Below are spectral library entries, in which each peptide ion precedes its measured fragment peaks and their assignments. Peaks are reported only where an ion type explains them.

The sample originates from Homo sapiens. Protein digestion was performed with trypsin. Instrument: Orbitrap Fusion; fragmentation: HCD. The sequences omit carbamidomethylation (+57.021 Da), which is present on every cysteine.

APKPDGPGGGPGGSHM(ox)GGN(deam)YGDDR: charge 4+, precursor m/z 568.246
[
110.071 (18) "imm H";
141.102 (17) "a2";
175.119 (28) "y1";
226.155 (41) "int. PK";
290.146 (46) "y2";
389.198 (24) "b9²⁺";
417.710 (16) "b10²⁺";
462.194 (21) "y4";
479.522 (100) "y14³⁺";
498.529 (23) "y15³⁺";
550.486 (18) "y23⁴⁺";
566.295 (66) "b6";
625.259 (40) "y5";
658.597 (19) "y21³⁺";
670.253 (46) "y13²⁺";
701.293 (21) "y22³⁺";
718.779 (69) "y14²⁺";
733.642 (21) "y23³⁺";
747.292 (23) "y15²⁺";
775.802 (16) "y16²⁺";
777.388 (25) "b9";
804.311 (47) "y17²⁺";
834.412 (53) "b10";
854.329 (26) "y8";
987.388 (16) "y21²⁺"
]
P(correct): 0.95